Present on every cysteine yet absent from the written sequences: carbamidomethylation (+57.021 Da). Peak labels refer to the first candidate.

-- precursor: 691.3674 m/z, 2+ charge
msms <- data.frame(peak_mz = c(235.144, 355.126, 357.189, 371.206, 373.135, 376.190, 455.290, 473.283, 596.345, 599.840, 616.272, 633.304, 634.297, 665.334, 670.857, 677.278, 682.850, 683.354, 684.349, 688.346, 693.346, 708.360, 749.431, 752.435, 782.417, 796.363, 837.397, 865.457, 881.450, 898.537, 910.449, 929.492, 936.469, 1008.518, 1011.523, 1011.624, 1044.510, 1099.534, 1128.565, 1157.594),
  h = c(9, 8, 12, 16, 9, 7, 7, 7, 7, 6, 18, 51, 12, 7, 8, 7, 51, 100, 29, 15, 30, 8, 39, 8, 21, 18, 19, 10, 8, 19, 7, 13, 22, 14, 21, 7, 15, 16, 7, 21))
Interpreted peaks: y5 at 473.283, y7 at 749.431, y9 at 1011.523, b3 at 371.206, b5 at 633.304, b6 at 796.363, b8 at 1008.518, y4-NH3 at 357.189, b5-NH3 at 616.272, prec-NH3++ at 682.850
Best match: RVDFDYIVGAAR
Confidence: 90%
PTMs: none | Chemical formula: C62H96N18O18 | Monoisotopic mass: 1380.7150 Da | Backbone bonds with an ion: 5 of 11 | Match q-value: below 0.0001

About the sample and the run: The biological source of the sample is Adineta vaga. The protein sample was treated with trypsin for digestion. Acquisition instrument: timsTOF Pro.